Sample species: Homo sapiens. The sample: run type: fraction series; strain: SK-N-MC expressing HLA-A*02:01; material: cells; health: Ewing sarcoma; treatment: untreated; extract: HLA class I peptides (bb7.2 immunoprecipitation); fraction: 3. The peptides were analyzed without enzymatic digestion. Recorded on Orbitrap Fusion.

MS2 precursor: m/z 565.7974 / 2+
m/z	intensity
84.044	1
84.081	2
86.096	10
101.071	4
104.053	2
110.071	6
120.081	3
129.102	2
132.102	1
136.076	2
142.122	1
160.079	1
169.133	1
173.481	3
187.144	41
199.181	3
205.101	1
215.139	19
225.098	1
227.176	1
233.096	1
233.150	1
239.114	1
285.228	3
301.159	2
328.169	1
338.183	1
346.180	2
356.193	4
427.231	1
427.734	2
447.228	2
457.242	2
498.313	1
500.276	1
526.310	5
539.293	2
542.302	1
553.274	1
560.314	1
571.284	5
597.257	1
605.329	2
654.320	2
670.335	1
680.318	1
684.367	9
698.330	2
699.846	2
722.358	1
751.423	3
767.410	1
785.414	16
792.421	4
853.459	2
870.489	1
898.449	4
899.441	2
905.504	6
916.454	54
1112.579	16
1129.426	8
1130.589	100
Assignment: TLMTLNTHSL
P(correct): 99%
Formula: C48H83N13O16S; Error: +0.1 ppm; Matched intensity: 75%; Protein match: NADH-ubiquinone oxidoreductase chain 4L (MT-ND4L, P03901); Organism: Homo sapiens; Neutral mass: 1129.580 Da
Fragment ions: 1130.589 is prec | 916.454 is y8 | 187.144 is a2 | 215.139 is b2 | 785.414 is y7 | 86.096 is imm. L/I | 684.367 is y6 | 110.071 is imm. H | 571.284 is y5 | 898.449 is y8-H2O | 356.193 is y3 | 104.053 is imm. M | 346.180 is b3 | 457.242 is y4 | 447.228 is b4 | 239.114 is int. TH | 542.302 is b5-H2O | 338.183 is y3-H2O | 767.410 is y7-H2O | 328.169 is b3-H2O | 205.101 is int. MT-CO | 560.314 is b5 | 225.098 is int. HS | 553.274 is y5-H2O | 233.096 is int. MT | 132.102 is y1